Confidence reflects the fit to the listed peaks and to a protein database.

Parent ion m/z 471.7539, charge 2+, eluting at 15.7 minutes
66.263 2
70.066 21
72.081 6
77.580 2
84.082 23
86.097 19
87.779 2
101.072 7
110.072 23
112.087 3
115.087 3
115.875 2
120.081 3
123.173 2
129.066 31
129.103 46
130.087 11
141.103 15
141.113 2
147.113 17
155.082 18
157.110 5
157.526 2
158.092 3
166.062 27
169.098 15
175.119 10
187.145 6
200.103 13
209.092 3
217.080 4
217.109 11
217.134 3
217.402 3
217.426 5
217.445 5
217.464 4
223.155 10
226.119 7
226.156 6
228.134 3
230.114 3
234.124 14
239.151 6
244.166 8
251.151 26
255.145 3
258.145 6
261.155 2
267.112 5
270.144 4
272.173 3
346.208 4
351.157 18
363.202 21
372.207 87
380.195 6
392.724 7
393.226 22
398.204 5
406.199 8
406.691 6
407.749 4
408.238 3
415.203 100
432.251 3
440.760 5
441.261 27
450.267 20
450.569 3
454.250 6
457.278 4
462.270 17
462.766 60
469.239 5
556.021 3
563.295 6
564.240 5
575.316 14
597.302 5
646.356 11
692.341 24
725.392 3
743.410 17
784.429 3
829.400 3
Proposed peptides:
1. AGAPATQAQK: confident, 99%
Cleavages seen: 7 of 9
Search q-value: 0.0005
Protein's organism: Mus musculus
Stretches of unproven order: A1-G2, A8-Q9
Assignments: [(70.07, "immonium P"), (84.08, "immonium K-NH3"), (101.07, "a2+"), (129.07, "b2+"), (129.10, "y1-H2O+"), (130.09, "y1-NH3+"), (147.11, "y1+"), (200.10, "b3+"), (226.12, "int. GAP"), (258.15, "y2-NH3+"), (270.14, "int. PAT"), (346.21, "y3+"), (363.20, "y7-H2O++"), (372.21, "y7++"), (398.20, "int. PATQ"), (469.24, "b6+"), (575.32, "y5+"), (597.30, "b7+"), (646.36, "y6+"), (725.39, "y7-H2O+"), (743.41, "y7+")]

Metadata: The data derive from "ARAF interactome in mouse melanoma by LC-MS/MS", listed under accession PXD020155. Derived from Mus musculus. NP40 lysis; anti-ARAF immunoprecipitation with protein-A magnetic beads; on-bead trypsin/LysC digestion; C18 StageTip desalting; nanoLC on a 50 cm C18 column; Q Exactive HF-X, data-dependent top-20 HCD, label-free. Conditions of this sample: strain: NRAS-mutated mouse melanoma cells; material: cultured melanoma cells; medium: HAM F-12 with 10% fetal bovine serum; extract: anti-ARAF immunoprecipitation, on-bead tryptic digest. enzyme=trypsin. Acquisition details: instrument Q Exactive HF-X, fragmentation HCD.